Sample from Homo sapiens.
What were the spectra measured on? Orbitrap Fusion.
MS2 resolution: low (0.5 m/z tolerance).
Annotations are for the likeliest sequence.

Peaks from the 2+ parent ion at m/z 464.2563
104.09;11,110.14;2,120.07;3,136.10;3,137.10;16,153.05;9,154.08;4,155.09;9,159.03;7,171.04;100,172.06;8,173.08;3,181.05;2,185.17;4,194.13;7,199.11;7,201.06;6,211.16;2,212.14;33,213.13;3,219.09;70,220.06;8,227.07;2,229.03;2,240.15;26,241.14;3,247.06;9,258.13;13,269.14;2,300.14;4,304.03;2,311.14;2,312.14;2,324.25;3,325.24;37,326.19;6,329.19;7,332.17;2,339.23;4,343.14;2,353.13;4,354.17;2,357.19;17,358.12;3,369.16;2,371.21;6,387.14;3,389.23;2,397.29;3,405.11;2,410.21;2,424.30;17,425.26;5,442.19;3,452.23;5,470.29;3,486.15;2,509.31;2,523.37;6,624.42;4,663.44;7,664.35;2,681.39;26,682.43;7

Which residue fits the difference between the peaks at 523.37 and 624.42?
The match is threonine (T): gap 101.05, residue mass 101.05.

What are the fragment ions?
ion	m/z
imm(M)	104.09
y1-18	137.10
y1	155.09
y2-18	194.13
y2	212.14
a2	219.09
b2-18	229.03
b2	247.06
b3	304.03
y3	325.24
b4-18	387.14
b4	405.11
y4	424.30
y4 isotope	425.26
b5-18	486.15
y5	523.37
y6	624.42
y7-18	663.44
y7	681.39
y7 isotope	682.43

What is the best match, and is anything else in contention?
DMGTVVLGK(+8)
Conf.: 0.99

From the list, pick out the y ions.
y1, y2, y3, y4, y5, y6 and y7.

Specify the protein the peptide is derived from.
Eukaryotic peptide chain release factor GTP-binding subunit ERF3B (GSPT2, Q8IYD1), residues 441 to 449; number of other genes with the same peptide: 1.

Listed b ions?
b2, b3 and b4.

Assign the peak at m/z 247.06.
The peak at m/z 247.06 is assigned to b2, which represents the first 2 residues (DM), charge 1+.